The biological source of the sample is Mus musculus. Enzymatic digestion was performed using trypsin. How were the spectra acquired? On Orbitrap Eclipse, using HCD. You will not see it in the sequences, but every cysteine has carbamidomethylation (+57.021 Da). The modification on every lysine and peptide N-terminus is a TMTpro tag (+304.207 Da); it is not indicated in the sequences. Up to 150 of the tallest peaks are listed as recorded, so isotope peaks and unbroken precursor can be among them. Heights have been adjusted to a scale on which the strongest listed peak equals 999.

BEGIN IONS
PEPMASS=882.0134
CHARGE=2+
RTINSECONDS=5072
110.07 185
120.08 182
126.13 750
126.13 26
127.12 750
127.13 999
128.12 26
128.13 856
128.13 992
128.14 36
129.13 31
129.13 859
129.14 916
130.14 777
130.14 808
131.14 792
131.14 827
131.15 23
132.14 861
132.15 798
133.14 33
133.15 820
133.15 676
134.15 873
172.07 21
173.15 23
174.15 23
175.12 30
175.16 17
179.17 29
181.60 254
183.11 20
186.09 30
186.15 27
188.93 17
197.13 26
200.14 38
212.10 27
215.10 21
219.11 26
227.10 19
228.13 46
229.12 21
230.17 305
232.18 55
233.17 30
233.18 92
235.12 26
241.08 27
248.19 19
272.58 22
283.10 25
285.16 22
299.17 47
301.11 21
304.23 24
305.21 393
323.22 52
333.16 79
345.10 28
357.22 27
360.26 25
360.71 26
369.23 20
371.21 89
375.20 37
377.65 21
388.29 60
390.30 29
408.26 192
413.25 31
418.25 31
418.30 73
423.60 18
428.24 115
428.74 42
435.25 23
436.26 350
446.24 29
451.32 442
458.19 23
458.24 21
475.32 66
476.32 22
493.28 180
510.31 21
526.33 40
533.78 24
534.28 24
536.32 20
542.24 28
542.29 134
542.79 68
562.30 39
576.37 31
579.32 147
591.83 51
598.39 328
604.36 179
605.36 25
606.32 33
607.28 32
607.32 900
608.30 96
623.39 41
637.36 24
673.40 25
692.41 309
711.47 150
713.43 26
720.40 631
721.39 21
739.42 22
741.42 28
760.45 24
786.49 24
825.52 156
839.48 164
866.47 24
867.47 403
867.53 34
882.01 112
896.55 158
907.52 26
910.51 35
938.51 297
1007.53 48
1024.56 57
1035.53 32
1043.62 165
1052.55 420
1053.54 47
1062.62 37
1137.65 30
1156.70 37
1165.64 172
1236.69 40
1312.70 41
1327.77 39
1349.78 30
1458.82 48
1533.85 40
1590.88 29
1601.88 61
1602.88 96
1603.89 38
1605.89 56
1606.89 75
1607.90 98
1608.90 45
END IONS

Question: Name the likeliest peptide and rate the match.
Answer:
- MGNIFANLFK | 99%

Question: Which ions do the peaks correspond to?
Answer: Imm-F (120.08), reporter (126.13), reporter (126.13), reporter (127.12), reporter (127.13), reporter (128.12), reporter (128.13), reporter (128.13), reporter (128.14), reporter (129.13), reporter (129.13), reporter (129.14), reporter (130.14), reporter (130.14), reporter (131.14), reporter (131.14), reporter (131.15), reporter (132.14), reporter (132.15), reporter (133.14), reporter (133.15), reporter (133.15), reporter (134.15), int GN (172.07), int AN (186.09), int NI-CO (200.14), int FA (219.11), int NI (228.13), int GNI (285.16), int ANL (299.17), intact tag (305.21), int FAN (333.16), int NIF (375.20), a1+ (408.26), b1+ (436.26), int NIFA (446.24), y1+ (451.32), b2+ (493.28), a3+ (579.32), y2+ (598.39), b3+ (607.32), a4+ (692.41), y3+ (711.47), b4+ (720.40), y4+ (825.52), a5+ (839.48), b5+ (867.47), precursor++ (882.01), y5+ (896.55), a6+ (910.51), b6+ (938.51), a7+ (1024.56), b7-NH3+ (1035.53), y6+ (1043.62), b7+ (1052.55), y7+ (1156.70), b8+ (1165.64), b9+ (1312.70), y9+ (1327.77)

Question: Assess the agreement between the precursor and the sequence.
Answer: Using the theoretical m/z of 882.0121, one obtains an error of +1.4 ppm.

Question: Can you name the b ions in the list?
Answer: b1, b2, b3, b4, b5, b6, b7, b8 and b9.

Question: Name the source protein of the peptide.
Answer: ADP-ribosylation factor 1 (Arf1, P84078), residues 1 to 10.

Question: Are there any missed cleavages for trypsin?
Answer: Missed sites: 0.